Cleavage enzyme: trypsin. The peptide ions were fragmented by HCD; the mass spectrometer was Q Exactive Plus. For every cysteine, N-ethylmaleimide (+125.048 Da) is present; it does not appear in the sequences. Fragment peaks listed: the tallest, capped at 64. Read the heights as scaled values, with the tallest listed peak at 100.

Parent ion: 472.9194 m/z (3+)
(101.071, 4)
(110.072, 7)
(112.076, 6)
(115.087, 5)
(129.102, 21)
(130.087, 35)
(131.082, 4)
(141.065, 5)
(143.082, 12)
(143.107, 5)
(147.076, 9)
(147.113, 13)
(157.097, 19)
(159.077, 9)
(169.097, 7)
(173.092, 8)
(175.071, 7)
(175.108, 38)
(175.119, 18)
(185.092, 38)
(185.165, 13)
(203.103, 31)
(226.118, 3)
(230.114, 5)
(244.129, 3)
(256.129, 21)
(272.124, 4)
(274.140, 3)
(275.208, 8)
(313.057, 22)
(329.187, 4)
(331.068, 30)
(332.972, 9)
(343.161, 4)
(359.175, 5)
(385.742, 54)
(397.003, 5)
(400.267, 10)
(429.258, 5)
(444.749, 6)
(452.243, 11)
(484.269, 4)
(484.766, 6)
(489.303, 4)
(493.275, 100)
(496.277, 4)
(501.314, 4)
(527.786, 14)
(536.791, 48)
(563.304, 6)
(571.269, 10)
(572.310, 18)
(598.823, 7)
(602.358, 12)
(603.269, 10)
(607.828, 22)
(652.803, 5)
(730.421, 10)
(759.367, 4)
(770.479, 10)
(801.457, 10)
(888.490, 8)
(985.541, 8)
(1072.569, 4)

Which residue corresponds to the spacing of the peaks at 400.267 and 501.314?
The spacing comes out at 101.047. That corresponds to threonine (T), residue mass 101.048.

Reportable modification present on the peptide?
None to report.

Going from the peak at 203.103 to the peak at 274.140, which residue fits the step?
The two peaks differ by 71.037; this matches alanine (A), residue mass 71.037.

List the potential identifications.
TTAASPSAQTTPKR
How sure: 99%
Could also be: none

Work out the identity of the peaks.
y(1) at 175.119 | y(3) at 400.267 | y(4) at 501.314 | y(5) at 602.358 | y(6) at 730.421 | y(7) at 801.457 | y(8) at 888.490 | y(8)(2+) at 444.749 | y(9) at 985.541 | y(9)(2+) at 493.275 | y(10) at 1072.569 | y(10)(2+) at 536.791 | y(11)(2+) at 572.310 | y(12)(2+) at 607.828 | b(2) at 203.103 | b(3) at 274.140 | y(9)-H2O(2+) at 484.269 | y(9)-NH3(2+) at 484.766 | y(10)-H2O(2+) at 527.786 | y(11)-H2O(2+) at 563.304 | y(12)-H2O(2+) at 598.823 | b(2)-H2O at 185.092 | b(3)-H2O at 256.129 | a(2) at 175.108 | int AA-CO at 115.087 | int AS-CO at 131.082 | int AS-H2O at 141.065 | int AA at 143.082 | int AS at 159.077 | int TA at 173.092 | int TAA-H2O at 226.118 | int QT at 230.114 | int TAA at 244.129 | int SPS at 272.124 | int ASPS at 343.161 | immonium Q at 101.071

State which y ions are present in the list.
y1, y3, y4, y5, y6, y7, y8, y9, y10, y11 and y12.

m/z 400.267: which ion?
m/z 400.267: y(3), the last 3 residues (PKR), charge 1+.